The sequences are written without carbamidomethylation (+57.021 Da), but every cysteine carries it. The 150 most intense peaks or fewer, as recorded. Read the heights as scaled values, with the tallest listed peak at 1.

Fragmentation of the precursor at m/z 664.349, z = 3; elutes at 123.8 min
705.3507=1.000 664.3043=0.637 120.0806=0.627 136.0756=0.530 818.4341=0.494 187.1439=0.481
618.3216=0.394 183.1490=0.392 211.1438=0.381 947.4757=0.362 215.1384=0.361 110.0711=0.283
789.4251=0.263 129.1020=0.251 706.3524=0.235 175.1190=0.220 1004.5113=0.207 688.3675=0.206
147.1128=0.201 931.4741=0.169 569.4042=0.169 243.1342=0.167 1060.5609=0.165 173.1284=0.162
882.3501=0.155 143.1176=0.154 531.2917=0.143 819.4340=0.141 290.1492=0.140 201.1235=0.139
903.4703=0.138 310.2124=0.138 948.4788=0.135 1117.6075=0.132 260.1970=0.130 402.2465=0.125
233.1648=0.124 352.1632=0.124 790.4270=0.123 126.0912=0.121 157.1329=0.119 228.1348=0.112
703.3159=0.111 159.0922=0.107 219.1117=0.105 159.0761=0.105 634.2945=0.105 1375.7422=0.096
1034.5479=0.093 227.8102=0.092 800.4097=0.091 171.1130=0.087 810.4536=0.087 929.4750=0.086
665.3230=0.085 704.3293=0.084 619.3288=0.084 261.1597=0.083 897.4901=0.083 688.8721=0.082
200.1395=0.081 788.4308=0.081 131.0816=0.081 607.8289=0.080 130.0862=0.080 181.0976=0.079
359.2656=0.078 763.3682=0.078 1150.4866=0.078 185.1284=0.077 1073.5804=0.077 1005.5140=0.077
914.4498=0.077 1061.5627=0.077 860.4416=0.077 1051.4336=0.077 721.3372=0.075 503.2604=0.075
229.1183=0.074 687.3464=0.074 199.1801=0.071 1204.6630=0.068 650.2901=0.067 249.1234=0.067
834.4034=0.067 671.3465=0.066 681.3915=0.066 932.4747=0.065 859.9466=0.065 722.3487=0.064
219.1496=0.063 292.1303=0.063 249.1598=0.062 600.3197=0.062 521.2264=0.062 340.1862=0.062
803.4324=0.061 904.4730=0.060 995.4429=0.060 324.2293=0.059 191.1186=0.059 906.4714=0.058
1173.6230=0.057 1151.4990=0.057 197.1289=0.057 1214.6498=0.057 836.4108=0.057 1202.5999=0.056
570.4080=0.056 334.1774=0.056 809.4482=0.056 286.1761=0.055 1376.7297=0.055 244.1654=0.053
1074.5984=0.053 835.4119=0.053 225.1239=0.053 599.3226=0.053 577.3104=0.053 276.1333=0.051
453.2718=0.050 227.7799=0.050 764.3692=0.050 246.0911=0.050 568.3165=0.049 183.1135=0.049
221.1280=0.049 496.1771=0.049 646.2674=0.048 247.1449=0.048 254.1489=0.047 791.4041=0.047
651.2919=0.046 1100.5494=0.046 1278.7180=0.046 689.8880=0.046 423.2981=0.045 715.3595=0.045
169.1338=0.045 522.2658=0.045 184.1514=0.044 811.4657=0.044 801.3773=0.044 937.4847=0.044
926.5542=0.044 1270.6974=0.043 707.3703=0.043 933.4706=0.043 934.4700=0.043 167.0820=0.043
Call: IFQNMSPLLELSSENLR, 99%
Calculated monoisotopic mass: 1990.0194 Da
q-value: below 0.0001
Taxon: Mus musculus
Neutral mass: 1990.025 Da
Order not fixed by the main ion series: I1-F2, Q3-N4, P7-L8, N15-L16
Identified fragments: 120.08 (imm F) | 175.12 (y1) | 233.16 (a2) | 261.16 (b2) | 324.23 (int PLL) | 402.25 (y3) | 453.27 (int PLLE) | 503.26 (b4) | 522.27 (y9-17^2) | 531.29 (y4) | 600.32 (y5-18) | 618.32 (y5) | 619.33 (y5 isotope) | 634.29 (b5) | 687.35 (y6-18) | 703.32 (b6-18) | 705.35 (y6) | 706.35 (y6 isotope) | 721.34 (b6) | 818.43 (y7) | 819.43 (y7 isotope) | 903.47 (a8) | 904.47 (a8 isotope) | 914.45 (b8-17) | 929.48 (y8-18) | 931.47 (b8) | 932.47 (b8 isotope) | 933.47 (b8 2nd isotope) | 934.47 (b8 3rd isotope) | 947.48 (y8) | 948.48 (y8 isotope) | 1060.56 (y9) | 1061.56 (y9 isotope) | 1270.70 (y11)

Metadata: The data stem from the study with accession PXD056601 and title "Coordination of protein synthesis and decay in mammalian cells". Derived from Mus musculus. FASP digestion (TCEP reduction, iodoacetamide alkylation, trypsin/LysC), C18 StageTip desalting; nanoLC on 50 cm C18 column, 150 min gradient, Orbitrap Exploris 480, data-dependent HCD acquisition, label-free quantification. Proteins were subjected to digestion with trypsin. Recorded with HCD fragmentation (instrument: Orbitrap Exploris 480).